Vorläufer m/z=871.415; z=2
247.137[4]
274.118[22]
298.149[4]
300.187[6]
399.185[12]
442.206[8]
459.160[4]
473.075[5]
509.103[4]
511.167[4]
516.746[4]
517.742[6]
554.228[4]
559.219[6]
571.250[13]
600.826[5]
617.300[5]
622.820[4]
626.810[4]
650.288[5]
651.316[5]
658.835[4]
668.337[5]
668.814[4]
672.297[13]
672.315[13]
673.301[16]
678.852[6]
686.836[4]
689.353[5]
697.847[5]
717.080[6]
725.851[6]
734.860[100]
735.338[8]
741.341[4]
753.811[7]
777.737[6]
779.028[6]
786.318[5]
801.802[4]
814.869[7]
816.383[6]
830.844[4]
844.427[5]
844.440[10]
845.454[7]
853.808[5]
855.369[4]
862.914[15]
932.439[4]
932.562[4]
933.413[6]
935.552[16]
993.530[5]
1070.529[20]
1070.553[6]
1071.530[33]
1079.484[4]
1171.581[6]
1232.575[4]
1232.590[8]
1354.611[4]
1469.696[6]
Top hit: IC[+57.0215]PAETPEGPNC[+57.0215]GLVK, fairly confident
Calculated mass: 1740.8175 Da; Share of listed intensity explained: 43%; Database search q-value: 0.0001; Protein's organism: Candidatus Lokiarchaeum; Observed mass: 1740.815 Da
Assigned peaks: 274.118 = b2; 399.185 = int(PAET); 442.206 = b4; 571.250 = b5; 672.297 = b6; 725.851 = y14-H2O²⁺; 734.860 = y14²⁺; 814.869 = y15²⁺; 844.440 = y8; 862.914 = precursor-NH3²⁺; 1070.529 = y10; 1171.581 = y11; 1354.611 = y13-NH3

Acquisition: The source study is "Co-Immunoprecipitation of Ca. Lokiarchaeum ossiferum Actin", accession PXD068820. The analysed material came from Candidatus Lokiarchaeum ossiferum. The study asks which proteins interact with the archaeal actin homologue (Lokiactin) in the Asgard archaeon Candidatus Lokiarchaeum ossiferum, as part of work on actin-dependent protrusion dynamics and crawling motility. Formaldehyde-crosslinked enrichment cultures were lysed, and Lokiactin complexes were immunoprecipitated with an anti-Lokiactin antibody, with IgG beads as the negative control, in replicate pull-downs. Cleavage enzyme: trypsin. Data were collected on timsTOF HT.